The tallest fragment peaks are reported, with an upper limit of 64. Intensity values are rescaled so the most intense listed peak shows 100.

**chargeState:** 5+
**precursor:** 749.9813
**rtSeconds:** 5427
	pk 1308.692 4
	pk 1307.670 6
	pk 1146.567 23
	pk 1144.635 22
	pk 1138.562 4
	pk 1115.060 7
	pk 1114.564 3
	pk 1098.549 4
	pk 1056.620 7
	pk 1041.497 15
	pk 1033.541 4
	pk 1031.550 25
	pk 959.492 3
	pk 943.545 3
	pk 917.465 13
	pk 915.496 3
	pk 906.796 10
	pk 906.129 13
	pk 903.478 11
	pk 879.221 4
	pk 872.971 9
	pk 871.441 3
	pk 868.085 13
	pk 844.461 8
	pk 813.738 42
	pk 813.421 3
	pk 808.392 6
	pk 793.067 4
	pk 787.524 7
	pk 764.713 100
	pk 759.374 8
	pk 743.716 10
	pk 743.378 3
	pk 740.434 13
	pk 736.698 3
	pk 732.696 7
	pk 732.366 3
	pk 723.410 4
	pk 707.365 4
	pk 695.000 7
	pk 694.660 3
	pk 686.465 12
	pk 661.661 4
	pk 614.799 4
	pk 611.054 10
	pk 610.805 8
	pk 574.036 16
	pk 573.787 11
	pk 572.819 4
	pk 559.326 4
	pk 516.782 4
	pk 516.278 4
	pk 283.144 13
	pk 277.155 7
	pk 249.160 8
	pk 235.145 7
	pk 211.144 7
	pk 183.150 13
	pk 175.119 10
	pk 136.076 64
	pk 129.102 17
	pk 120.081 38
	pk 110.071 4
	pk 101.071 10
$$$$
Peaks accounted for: y1 +R (175.119), y7 (917.465), y16++ (1041.497), y16+++ (694.660), y17+++ +I (732.366), y18++ +P (1146.567), y18+++ (764.713), y19+++ +F (813.738), y20+++ +Y (868.085), b7 (740.434), b9 +YQ (1031.550), b9++ (516.278), b10 +L (1144.635), b10++ (572.819), y18-CH4SO++ (1114.564), b7-NH3 (723.410), int(PI-CO) (183.150), int(PI) (211.144), int(LY-CO) (249.160), int(LY) (277.155), immonium Q (101.071), immonium H (110.071), immonium F (120.081), immonium Y (136.076), b9++ 13C (516.782), y16+++ 13C (695.000), y17+++ 13C (732.696), y18-CH4SO++ 13C (1115.060)
Peptide candidates:
1. IKVNGIDYQLYFPITQDREQLM[Oxidation]FPFHFVDR (confidence 0.90)
PTMs: oxidation on M22 | Theoretical neutral mass: 3744.8763 Da | Error: -1.6 ppm | Order not fixed by the main ion series: I1-D7, Y8-Q9, T15-F23, P24-D29

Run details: The specimen is from Homo sapiens. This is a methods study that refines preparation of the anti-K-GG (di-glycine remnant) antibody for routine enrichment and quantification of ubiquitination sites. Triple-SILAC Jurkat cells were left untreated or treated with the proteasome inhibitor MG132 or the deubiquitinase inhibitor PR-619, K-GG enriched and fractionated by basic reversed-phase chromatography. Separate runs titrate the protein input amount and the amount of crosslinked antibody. Sample details: strain: Jurkat; extract: K-GG peptide immunoprecipitation; method: SILAC triple labelling (light/medium/heavy), basic reversed-phase fractionation; fraction: basic reversed-phase fraction 2. The enzyme used for digestion was trypsin. The experiment used HCD for fragmentation.